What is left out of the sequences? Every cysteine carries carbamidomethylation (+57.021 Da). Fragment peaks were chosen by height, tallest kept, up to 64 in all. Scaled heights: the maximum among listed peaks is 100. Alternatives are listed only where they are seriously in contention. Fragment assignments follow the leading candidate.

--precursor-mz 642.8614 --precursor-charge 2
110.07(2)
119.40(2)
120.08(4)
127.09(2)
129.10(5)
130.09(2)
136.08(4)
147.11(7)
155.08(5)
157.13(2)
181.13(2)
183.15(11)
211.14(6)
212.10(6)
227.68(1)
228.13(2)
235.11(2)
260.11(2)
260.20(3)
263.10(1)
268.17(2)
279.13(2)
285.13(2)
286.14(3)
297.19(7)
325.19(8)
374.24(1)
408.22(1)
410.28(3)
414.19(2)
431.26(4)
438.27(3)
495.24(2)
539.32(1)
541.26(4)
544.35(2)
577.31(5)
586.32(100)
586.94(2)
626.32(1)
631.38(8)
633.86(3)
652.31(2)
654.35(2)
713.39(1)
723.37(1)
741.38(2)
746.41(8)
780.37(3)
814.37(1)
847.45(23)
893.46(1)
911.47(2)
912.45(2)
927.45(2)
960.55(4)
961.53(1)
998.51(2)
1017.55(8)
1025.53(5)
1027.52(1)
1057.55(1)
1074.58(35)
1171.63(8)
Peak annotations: 147.11 -> y1 +K, 260.20 -> y2 +L, 374.24 -> y3 +N, 431.26 -> y4 +G, 544.35 -> y5 +L, 631.38 -> y6 +S, 746.41 -> y7 +D, 847.45 -> y8 +T, 960.55 -> y9 +L, 1017.55 -> y10 +G, 1074.58 -> y11 +G, 1171.63 -> y12 +P, 586.32 -> y12++, 211.14 -> b2 +LP, 268.17 -> b3 +G, 325.19 -> b4 +G, 438.27 -> b5 +L, 539.32 -> b6 +T, 654.35 -> b7 +D, 741.38 -> b8 +S, 911.47 -> b10 +LG, 1025.53 -> b11 +N, 129.10 -> y1-H2O, 130.09 -> y1-NH3, 1057.55 -> y11-NH3, 577.31 -> y12-H2O++, 723.37 -> b8-H2O, 183.15 -> a2, 297.19 -> a4, 410.28 -> a5, 713.39 -> a8, 633.86 -> parent-H2O++, 127.09 -> internal PG-CO, 155.08 -> internal PG, 212.10 -> internal PGG, 228.13 -> internal NL, 541.26 -> internal PGGLTD
Candidate: LPGGLTDSLGNLK - 0.99
PTMs: none | Chemical formula: C56H97N15O19 | Precursor error: -0.2 ppm | Matched intensity: 85% | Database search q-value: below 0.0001 | Protein: NLR family CARD domain-containing protein 4 (NLRC4, Q9NPP4) | Protein positions: 751-763 | Order not shown by the fragments: none

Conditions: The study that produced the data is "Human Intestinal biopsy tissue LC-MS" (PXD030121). The sample was sourced from Homo sapiens. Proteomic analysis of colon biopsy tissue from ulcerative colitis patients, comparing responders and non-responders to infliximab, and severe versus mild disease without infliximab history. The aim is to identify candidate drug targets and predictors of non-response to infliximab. Experimental condition: material: colon biopsy tissue; clinical group: severe ulcerative colitis; treatment: none (no infliximab history). Digestion protease: trypsin. Recorded with HCD fragmentation (instrument: Orbitrap Exploris 480).